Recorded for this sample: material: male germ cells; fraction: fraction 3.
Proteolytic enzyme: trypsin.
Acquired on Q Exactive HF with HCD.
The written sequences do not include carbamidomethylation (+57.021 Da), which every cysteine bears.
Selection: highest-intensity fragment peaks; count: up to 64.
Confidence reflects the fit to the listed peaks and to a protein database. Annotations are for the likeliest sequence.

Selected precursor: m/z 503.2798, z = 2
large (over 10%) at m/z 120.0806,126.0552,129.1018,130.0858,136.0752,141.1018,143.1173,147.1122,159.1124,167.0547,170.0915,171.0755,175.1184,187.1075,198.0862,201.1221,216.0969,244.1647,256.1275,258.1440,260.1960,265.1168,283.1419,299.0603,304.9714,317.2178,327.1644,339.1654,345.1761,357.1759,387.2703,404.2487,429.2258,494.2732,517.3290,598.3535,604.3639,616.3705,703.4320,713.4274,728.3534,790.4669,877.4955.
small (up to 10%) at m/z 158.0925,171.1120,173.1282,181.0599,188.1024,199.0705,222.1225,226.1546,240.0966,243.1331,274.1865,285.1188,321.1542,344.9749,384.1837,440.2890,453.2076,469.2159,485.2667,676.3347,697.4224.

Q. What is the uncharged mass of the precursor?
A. Mass (neutral) 1004.545 Da, computed as (m/z − 1.00728) × 2.

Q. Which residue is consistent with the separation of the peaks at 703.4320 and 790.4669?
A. They sit 87.0349 apart, and that matches serine (S) (residue mass 87.0320).

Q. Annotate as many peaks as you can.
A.
- 147.1122: y1
- 260.1960: y2
- 317.2178: y3
- 404.2487: y4
- 517.3290: y5
- 604.3639: y6
- 703.4320: y7
- 790.4669: y8
- 877.4955: y9
- 216.0969: b2
- 129.1018: y1-H2O
- 130.0858: y1-NH3
- 198.0862: b2-H2O
- 199.0705: b2-NH3
- 285.1188: b3-H2O
- 384.1837: b4-H2O
- 728.3534: b8-H2O
- 188.1024: a2
- 494.2732: p-H2O++
- 258.1440: int(LSG)
- 345.1761: int(SLSG)

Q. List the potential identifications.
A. QSSVSLSGIK (confidence 99%)

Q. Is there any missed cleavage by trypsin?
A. The peptide contains none.